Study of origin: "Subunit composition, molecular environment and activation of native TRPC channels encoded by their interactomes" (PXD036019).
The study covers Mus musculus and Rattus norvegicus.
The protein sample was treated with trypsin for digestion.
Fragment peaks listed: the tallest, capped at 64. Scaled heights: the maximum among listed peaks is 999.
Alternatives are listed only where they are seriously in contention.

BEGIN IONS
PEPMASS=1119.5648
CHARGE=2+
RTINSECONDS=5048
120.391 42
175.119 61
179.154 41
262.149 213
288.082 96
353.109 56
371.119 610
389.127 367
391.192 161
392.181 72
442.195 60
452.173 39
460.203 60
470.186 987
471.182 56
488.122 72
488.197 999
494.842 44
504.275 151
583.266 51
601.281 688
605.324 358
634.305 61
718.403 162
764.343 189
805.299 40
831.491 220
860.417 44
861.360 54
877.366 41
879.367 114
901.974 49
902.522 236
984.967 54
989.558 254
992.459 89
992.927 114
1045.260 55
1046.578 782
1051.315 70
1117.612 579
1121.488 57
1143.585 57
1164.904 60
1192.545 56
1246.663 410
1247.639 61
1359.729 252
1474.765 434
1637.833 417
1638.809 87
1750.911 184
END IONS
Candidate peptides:
- [Formyl]-SGDTVLYDLEAGSALLTLESR | tentative, 50%
- S[Formyl]GDTVLYDLEAGSALLTLESR | speculative, 30%
The peaks do not settle the modification site.
Peak assignments under the best match: y1 175.12; y2 262.15; y3 391.19; y4 504.28; y5 605.32; y6 718.40; y7 831.49; y8 902.52; y9 989.56; y10 1046.58; y11 1117.61; y12 1246.66; y13 1359.73; y14 1474.77; y15 1637.83; y16 1750.91; b3 288.08; b4 389.13; b5 488.20; b6 601.28; b7 764.34; b8 879.37; b9 992.46; b10 1121.49; b11 1192.55; b4-H2O 371.12; b5-H2O 470.19; b6-H2O 583.27; b8-H2O 861.36; a5 460.20; int(LYD) 392.18; b5-H2O+i 471.18; y15+i 1638.81